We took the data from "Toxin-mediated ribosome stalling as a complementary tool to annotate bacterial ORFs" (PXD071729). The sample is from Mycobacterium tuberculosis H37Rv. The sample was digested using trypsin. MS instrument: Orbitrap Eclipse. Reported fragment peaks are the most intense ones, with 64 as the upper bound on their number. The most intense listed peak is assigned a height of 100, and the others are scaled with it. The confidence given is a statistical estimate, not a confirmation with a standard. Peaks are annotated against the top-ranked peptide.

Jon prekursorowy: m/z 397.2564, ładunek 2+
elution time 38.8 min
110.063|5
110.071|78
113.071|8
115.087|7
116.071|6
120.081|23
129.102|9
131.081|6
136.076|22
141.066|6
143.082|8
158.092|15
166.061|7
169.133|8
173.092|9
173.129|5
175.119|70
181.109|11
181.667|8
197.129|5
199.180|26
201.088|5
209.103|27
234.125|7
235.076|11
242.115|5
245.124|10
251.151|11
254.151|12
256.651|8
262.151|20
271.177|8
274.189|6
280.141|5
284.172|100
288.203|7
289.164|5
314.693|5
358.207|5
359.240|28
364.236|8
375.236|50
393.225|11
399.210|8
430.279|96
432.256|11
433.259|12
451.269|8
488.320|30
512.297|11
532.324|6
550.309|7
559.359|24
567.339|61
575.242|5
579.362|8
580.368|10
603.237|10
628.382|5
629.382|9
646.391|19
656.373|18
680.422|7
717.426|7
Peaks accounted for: 284.172: y5 2+, 430.279: y4, 110.071: immonium H, 175.119: y1, 567.339: y5, 359.240: y3, 209.103: int(HA), 199.180: a2, 158.092: y1-NH3, 251.151: int(IH), 393.225: int(IHAA), 181.109: int(HA-CO), 271.177: y2-NH3, 364.236: b3, 143.082: int(AA), 115.087: int(AA-CO), 680.422: y6, 288.203: y2, 550.309: y5-NH3, 280.141: int(HAA)
Rank 1: LIHAALR [99%]
Mods: none
Molecular formula: C36H64N12O8
Precursor mass error: +1.6 ppm
Explained intensity: 55%
Bonds covered: 6 of 6
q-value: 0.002
Precursor neutral mass: 792.498 Da